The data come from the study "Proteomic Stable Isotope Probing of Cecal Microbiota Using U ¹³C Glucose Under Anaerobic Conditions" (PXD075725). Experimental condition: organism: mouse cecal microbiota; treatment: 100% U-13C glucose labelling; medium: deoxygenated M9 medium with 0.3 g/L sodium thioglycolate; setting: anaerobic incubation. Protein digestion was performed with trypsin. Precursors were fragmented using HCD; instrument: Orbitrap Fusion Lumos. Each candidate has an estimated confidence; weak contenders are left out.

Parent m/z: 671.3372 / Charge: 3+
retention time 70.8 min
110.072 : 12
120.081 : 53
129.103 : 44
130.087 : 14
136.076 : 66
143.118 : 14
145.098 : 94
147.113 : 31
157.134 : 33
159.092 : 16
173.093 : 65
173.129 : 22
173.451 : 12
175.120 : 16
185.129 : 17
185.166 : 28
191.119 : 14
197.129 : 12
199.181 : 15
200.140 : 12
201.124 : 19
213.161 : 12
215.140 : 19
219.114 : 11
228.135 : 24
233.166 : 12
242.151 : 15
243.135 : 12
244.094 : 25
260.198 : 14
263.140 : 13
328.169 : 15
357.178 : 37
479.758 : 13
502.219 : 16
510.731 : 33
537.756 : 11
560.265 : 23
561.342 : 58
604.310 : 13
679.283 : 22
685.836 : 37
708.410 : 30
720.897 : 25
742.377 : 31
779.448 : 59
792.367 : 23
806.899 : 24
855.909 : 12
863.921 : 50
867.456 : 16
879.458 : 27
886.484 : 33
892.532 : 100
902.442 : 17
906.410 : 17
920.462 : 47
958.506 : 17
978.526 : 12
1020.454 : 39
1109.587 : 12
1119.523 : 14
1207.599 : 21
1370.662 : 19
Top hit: TALNEIYNDVDNFDKIK (prob. 0.99)
PTMs: none | Molecular formula: C89H138N22O31 | Intensity explained: 41% | Cleavages seen: 10 of 16
Fragment ions:
145.10	a2+
136.08	Imm-Y
173.09	b2+
120.08	Imm-F
863.92	y14++
920.46	y15++
129.10	y1-H2O+
685.84	y11++
357.18	int. LNE
147.11	y1+
742.38	y12++
879.46	y7+
806.90	y13++
1207.60	y10+
1370.66	y11+
130.09	y1-NH3+
260.20	y2+
978.53	y8+